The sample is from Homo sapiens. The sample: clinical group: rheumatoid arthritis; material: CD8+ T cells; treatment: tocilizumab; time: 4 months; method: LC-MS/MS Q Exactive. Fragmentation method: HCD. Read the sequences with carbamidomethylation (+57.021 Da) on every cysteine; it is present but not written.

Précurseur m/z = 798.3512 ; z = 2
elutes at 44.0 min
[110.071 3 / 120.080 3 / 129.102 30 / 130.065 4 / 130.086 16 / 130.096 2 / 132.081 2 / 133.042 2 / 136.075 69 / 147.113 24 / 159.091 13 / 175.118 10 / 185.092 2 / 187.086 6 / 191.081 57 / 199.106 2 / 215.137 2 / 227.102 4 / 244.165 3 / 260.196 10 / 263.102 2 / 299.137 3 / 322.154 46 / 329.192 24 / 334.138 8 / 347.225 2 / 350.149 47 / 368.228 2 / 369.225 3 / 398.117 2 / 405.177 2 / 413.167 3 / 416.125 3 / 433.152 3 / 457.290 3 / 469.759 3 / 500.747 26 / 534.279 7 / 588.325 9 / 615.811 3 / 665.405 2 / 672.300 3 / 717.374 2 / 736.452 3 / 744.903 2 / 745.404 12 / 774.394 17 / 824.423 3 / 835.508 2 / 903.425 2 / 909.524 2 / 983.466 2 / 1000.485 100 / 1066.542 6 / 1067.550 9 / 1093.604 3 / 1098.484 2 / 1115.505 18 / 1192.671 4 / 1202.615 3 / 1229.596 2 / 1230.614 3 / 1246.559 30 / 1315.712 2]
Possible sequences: {"YWMDPEGEMKPGR": "99%"}
Theoretical neutral mass: 1594.6908 Da | Intensity explained: 62% | Protein match: Activated RNA polymerase II transcriptional coactivator p15 (SUB1, P53999) | Location: 88-100 | Measured neutral mass: 1594.688 Da | Order not fixed by the main ion series: Y1-W2, P11-G12
Matched peaks:
y1: 175.118
y3: 329.192
y4: 457.290
y5: 588.325
y6: 717.374
y7: 774.394
y8: 903.425
y9: 1000.485
y9++: 500.747
y10: 1115.505
y11: 1246.559
b2: 350.149
y9-NH3: 983.466
y10-NH3: 1098.484
a2: 322.154
internal PE-CO: 199.106
internal PE: 227.102
internal PEGE: 413.167
internal WMD: 433.152
internal PEGEMK: 672.300
imm Y: 136.075
imm W: 159.091